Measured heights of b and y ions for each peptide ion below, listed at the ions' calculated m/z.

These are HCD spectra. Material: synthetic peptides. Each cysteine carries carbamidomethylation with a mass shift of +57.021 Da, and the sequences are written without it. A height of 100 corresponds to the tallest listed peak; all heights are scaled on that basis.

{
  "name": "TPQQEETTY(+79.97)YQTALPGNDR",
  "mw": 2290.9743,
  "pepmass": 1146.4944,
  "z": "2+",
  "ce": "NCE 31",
  "mz": [175.119, 327.166, 455.225, 461.210, 558.263, 584.267, 671.347, 713.310, 742.384, 814.358, 843.432, 971.490, 983.415, 1134.554, 1158.435, 1377.583, 1449.557, 1478.631, 1579.679, 1708.721],
  "intensity": [8, 2, 6, 5, 100, 9, 22, 9, 10, 2, 16, 9, 2, 14, 2, 7, 2, 8, 9, 2],
  "ion": ["y1", "b3", "b4", "y4", "y5", "b5", "y6", "b6", "y7", "b7", "y8", "y9", "y16²⁺", "y10", "b9", "y11", "b11", "y12", "y13", "y14"]
}

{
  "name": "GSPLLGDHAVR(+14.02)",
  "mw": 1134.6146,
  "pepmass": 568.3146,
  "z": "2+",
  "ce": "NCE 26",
  "mz": [145.061, 189.135, 242.114, 355.198, 359.240, 391.219, 447.761, 468.282, 496.288, 539.804, 611.326, 668.347, 781.432, 894.516, 947.495, 991.568],
  "intensity": [1, 3, 4, 10, 1, 7, 2, 9, 100, 2, 4, 39, 20, 5, 2, 4],
  "ion": ["b2", "y1", "b3", "b4", "y3", "y7²⁺", "y8²⁺", "b5", "y9²⁺", "y10²⁺", "y5", "y6", "y7", "y8", "b10", "y9"]
}

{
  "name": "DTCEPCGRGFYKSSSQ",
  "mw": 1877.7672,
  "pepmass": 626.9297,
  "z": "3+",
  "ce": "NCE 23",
  "mz": [147.076, 217.082, 377.113, 506.155, 558.775, 638.791, 687.317, 699.331, 751.838, 823.340, 831.854, 866.856, 903.421],
  "intensity": [4, 13, 6, 6, 3, 2, 100, 1, 31, 3, 48, 2, 1],
  "ion": ["y1", "b2", "b3", "b4", "y10²⁺", "y11²⁺", "y12²⁺", "y6", "y13²⁺", "b14²⁺", "y14²⁺", "b15²⁺", "y8"]
}

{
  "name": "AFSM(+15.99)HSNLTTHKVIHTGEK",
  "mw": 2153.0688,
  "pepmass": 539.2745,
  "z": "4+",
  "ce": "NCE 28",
  "mz": [147.113, 219.113, 333.177, 434.225, 456.269, 524.799, 567.973, 571.283, 574.291, 575.322, 616.984, 625.846, 645.995, 684.367, 695.018, 739.410, 782.926, 783.436, 851.455, 911.531],
  "intensity": [9, 17, 7, 7, 2, 9, 20, 6, 2, 9, 6, 15, 100, 9, 37, 2, 13, 20, 15, 4],
  "ion": ["y1", "b2", "y3", "y4", "y8²⁺", "y9²⁺", "y15³⁺", "y5", "b15³⁺", "y10²⁺", "y16³⁺", "y11²⁺", "y17³⁺", "y6", "y18³⁺", "y13²⁺", "y14²⁺", "y7", "y15²⁺", "y8"]
}

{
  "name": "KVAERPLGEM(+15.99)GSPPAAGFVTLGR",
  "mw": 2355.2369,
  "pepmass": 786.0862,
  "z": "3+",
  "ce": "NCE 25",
  "mz": [543.309, 636.324, 684.851, 749.430, 768.896, 804.414, 988.557, 1065.044, 1085.610, 1114.578, 1271.641],
  "intensity": [100, 39, 11, 6, 6, 6, 17, 17, 28, 11, 22],
  "ion": ["y11²⁺", "b12²⁺", "b13²⁺", "y7", "b15²⁺", "b16²⁺", "y10", "y21²⁺", "y11", "y22²⁺", "b12"]
}

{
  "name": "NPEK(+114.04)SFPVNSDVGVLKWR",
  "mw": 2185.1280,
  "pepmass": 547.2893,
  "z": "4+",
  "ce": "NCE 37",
  "mz": [175.119, 212.103, 301.692, 341.146, 361.198, 379.737, 429.271, 457.258, 486.785, 489.293, 530.301, 535.291, 587.322, 602.377, 636.857, 670.315, 685.383, 701.446, 758.467, 817.384, 857.536, 972.562, 1059.595, 1173.637, 1272.706],
  "intensity": [17, 12, 4, 8, 24, 16, 19, 5, 8, 32, 19, 3, 36, 51, 13, 3, 16, 15, 100, 5, 36, 22, 21, 28, 3],
  "ion": ["y1", "b2", "y4²⁺", "b3", "y2", "y6²⁺", "y7²⁺", "y12³⁺", "y8²⁺", "y3", "y9²⁺", "y14³⁺", "y10²⁺", "y4", "y11²⁺", "b5", "y12²⁺", "y5", "y6", "b6", "y7", "y8", "y9", "y10", "y11"]
}

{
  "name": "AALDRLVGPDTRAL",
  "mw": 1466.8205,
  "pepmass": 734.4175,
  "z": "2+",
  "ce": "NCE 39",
  "mz": [132.102, 143.081, 203.139, 256.166, 359.240, 371.193, 460.288, 527.294, 549.325, 633.352, 640.378, 672.367, 729.389, 739.446, 796.468, 828.457, 941.541, 1008.547],
  "intensity": [8, 9, 7, 5, 3, 3, 100, 16, 12, 5, 7, 4, 21, 12, 10, 15, 13, 53],
  "ion": ["y1", "b2", "y2", "b3", "y3", "b4", "y4", "b5", "y10²⁺", "b12²⁺", "b6", "y6", "y7", "b7", "b8", "y8", "y9", "b10"]
}

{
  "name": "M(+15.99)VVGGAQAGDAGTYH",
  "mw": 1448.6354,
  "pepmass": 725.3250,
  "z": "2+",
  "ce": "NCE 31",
  "mz": [156.077, 247.111, 319.140, 346.180, 403.201, 420.188, 460.222, 477.209, 531.260, 548.246, 552.739, 602.273, 659.318, 663.273, 720.295, 730.355, 791.332, 919.390, 990.428, 1030.462, 1047.449, 1104.470, 1203.539, 1302.607],
  "intensity": [37, 94, 19, 100, 4, 9, 5, 21, 8, 39, 2, 15, 5, 10, 42, 3, 44, 12, 14, 3, 22, 96, 55, 2],
  "ion": ["y1", "b2", "y2", "b3", "b4", "y3", "b5", "y4", "b6", "y5", "y12²⁺", "y13²⁺", "b7", "y6", "y7", "b8", "y8", "y9", "y10", "b12", "y11", "y12", "y13", "y14"]
}

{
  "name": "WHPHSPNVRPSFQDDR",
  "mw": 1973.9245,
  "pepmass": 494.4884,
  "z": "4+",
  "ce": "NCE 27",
  "mz": [175.119, 279.632, 290.146, 323.148, 324.146, 405.173, 444.221, 473.232, 510.746, 518.918, 533.231, 551.269, 558.257, 560.281, 562.603, 596.956, 617.302, 645.289, 648.323, 665.829, 709.345, 721.857, 777.874, 826.400, 864.385],
  "intensity": [11, 8, 33, 18, 52, 5, 48, 10, 4, 11, 4, 100, 8, 9, 6, 23, 18, 6, 1, 65, 28, 3, 13, 1, 1],
  "ion": ["y1", "b4²⁺", "y2", "b5²⁺", "b2", "y3", "y11³⁺", "y12³⁺", "y8²⁺", "y13³⁺", "y4", "y14³⁺", "b4", "y9²⁺", "b14³⁺", "y15³⁺", "y10²⁺", "b5", "b11²⁺", "y11²⁺", "y12²⁺", "b12²⁺", "y13²⁺", "y14²⁺", "y7"]
}

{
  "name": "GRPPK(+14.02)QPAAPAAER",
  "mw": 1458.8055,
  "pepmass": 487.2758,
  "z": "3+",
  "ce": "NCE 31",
  "mz": [175.119, 214.130, 272.148, 275.677, 307.666, 311.183, 339.706, 388.232, 391.711, 408.235, 423.751, 446.236, 459.269, 507.796, 543.289, 550.346, 575.322, 578.833, 614.326, 623.849, 643.354, 678.405, 685.363, 782.416, 910.474, 917.532],
  "intensity": [15, 28, 15, 12, 2, 5, 78, 13, 17, 1, 23, 7, 27, 1, 79, 26, 6, 6, 36, 48, 4, 21, 18, 100, 2, 7],
  "ion": ["y1", "b2", "y5²⁺", "b5²⁺", "y6²⁺", "b3", "b6²⁺", "b7²⁺", "y8²⁺", "b4", "b8²⁺", "y4", "b9²⁺", "b10²⁺", "y5", "b5", "y11²⁺", "b12²⁺", "y6", "y12²⁺", "b13²⁺", "b6", "y7", "y8", "y9", "b9"]
}

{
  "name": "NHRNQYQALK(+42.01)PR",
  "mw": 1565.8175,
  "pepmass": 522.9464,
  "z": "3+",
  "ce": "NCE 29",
  "mz": [175.119, 252.109, 261.630, 272.172, 278.184, 313.703, 325.660, 407.191, 408.210, 442.277, 459.264, 471.220, 506.739, 522.253, 523.293, 555.361, 626.398, 648.334, 650.312, 658.365, 726.895, 754.457, 813.375, 917.520, 1125.555],
  "intensity": [2, 6, 2, 12, 2, 1, 17, 15, 1, 12, 2, 23, 12, 2, 100, 25, 44, 2, 6, 25, 2, 22, 6, 8, 2],
  "ion": ["y1", "b2", "b4²⁺", "y2", "y4²⁺", "y5²⁺", "b5²⁺", "b6²⁺", "b3", "y3", "y7²⁺", "b7²⁺", "b8²⁺", "b4", "y8²⁺", "y4", "y5", "b10²⁺", "b5", "y10²⁺", "y11²⁺", "y6", "b6", "y7", "b9"]
}